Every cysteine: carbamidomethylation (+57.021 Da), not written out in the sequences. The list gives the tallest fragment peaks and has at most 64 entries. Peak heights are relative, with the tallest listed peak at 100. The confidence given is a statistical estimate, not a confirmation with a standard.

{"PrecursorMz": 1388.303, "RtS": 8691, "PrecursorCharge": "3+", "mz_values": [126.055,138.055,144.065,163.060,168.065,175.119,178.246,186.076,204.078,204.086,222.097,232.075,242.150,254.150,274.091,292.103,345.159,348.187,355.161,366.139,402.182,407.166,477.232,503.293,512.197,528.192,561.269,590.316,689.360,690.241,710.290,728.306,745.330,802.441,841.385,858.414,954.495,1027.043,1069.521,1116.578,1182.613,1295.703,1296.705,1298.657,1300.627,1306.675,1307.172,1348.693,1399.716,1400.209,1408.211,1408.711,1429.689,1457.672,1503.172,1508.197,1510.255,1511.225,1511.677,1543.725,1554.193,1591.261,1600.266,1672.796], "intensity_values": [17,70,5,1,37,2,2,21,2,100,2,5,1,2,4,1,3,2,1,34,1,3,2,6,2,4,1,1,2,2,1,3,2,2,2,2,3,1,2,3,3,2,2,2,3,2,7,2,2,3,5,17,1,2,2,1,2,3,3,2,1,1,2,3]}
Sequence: AFENVTDLQWLILDHNLLENSK, glycosylated (about 1550 Da of glycan, composition uncertain), taking the precursor as the M+1 isotope peak (prob. 0.90)
Peak assignments: {"204.086": "oxonium HexNAc", "138.055": "oxonium HexNAc fragment", "168.065": "oxonium HexNAc-2H2O", "366.139": "oxonium HexHexNAc", "186.076": "oxonium HexNAc-H2O", "144.065": "oxonium HexNAc fragment", "1408.211": "Y1^2", "528.192": "oxonium Hex2HexNAc", "954.495": "y8", "1300.627": "b11-17", "1182.613": "y10", "512.197": "oxonium HexHexNAcFuc", "348.187": "y3", "1306.675": "Y0^2", "1296.705": "y11 M+1", "1295.703": "y11", "1069.521": "y9", "477.232": "y4", "590.316": "y5", "242.150": "internal-LQ", "561.269": "b5"}

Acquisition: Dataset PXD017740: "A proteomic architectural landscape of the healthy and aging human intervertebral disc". Biological source: Homo sapiens. Recorded for this sample: material: intervertebral disc; extract: 4M guanidine hydrochloride extract, tryptic peptides; fraction: high pH reversed-phase fraction 2. Digest: trypsin. Peptides were fragmented with HCD and the spectra were recorded on Orbitrap Fusion Lumos.